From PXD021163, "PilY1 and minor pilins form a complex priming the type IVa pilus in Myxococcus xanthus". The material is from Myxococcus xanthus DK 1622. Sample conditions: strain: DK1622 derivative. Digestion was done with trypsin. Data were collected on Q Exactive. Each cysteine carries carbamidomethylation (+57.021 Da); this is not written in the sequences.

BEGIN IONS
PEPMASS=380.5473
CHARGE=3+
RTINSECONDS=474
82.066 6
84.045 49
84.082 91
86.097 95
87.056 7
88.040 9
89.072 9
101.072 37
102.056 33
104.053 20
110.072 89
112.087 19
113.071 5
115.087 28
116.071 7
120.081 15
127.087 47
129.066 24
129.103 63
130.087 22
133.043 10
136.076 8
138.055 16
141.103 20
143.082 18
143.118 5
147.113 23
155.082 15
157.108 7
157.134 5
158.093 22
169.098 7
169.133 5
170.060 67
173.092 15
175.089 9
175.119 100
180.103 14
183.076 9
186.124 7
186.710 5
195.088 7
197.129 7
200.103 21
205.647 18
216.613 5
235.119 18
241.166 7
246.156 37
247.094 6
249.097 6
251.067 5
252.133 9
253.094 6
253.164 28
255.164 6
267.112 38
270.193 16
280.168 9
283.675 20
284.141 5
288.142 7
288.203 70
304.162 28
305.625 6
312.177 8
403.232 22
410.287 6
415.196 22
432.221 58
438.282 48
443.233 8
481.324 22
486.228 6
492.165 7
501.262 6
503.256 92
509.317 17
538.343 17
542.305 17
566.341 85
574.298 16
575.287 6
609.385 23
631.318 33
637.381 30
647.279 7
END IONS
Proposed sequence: IRPAAGAAQER
Posterior probability: 99%
Share of listed intensity explained: 57%
Bonds covered: 8 of 10
Protein: Uncharacterized protein (MXAN_3360, Q1D716)
Protein positions: 291-301
Species: Myxococcus xanthus
Order not fixed by the main ion series: I1-R2, P3-A4
Annotated peaks:
175.12: y1
86.10: imm(L/I)
503.26: y4
566.34: b6
432.22: y3
84.05: imm(E-H2O)
438.28: b4
127.09: b2-NH3^2+
246.16: b5-H2O^2+
101.07: imm(Q)
631.32: y6
102.06: imm(E)
637.38: b7
253.16: b2-NH3
115.09: internal AA-CO
304.16: y2
129.07: internal AG
609.39: a7
158.09: y1-NH3
415.20: y3-NH3
481.32: a5
200.10: internal AQ
141.10: internal PA-CO
283.68: b6^2+
112.09: imm(R-NH3)
143.08: internal AA
509.32: b5
538.34: a6
270.19: b2
574.30: y5
252.13: y4^2+
169.10: internal PA
157.11: y1-H2O
410.29: a4
486.23: y4-NH3
255.16: b5^2+
216.61: y3^2+